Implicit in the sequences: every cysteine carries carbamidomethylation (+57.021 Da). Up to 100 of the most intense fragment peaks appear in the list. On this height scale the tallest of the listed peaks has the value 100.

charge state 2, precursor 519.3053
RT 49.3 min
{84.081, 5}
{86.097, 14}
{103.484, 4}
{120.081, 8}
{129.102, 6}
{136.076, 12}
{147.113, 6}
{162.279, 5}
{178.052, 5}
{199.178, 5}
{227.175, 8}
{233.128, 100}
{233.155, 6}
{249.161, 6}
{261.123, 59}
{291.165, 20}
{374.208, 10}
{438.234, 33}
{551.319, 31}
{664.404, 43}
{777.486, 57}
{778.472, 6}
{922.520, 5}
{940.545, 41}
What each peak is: 147.113: y(1); 291.165: y(3); 438.234: y(4); 551.319: y(5); 664.404: y(6); 777.486: y(7); 940.545: y(8); 261.123: b(2); 374.208: b(3); 129.102: y(1)-H2O; 233.128: a(2); 199.178: internal-IL-CO; 227.175: internal-IL; 84.081: imm K-NH3; 86.097: imm L/I; 120.081: imm F; 136.076: imm Y
Candidate: PYILLFGSK
Probability correct: 99%
Modifications: none | Monoisotopic mass: 1036.5957 Da | Error: +0.3 ppm | Explained intensity: 93% | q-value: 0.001 | Taxon: Amycolatopsis mediterranei | Neutral mass: 1036.596 Da | Residues whose order the peaks leave open: G7-S8

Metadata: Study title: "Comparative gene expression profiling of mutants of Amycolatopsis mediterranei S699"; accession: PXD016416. The origin of the sample is Amycolatopsis mediterranei S699. Experimental condition: material: cells. Cleaved with trypsin. The experiment used Q Exactive as its mass spectrometer.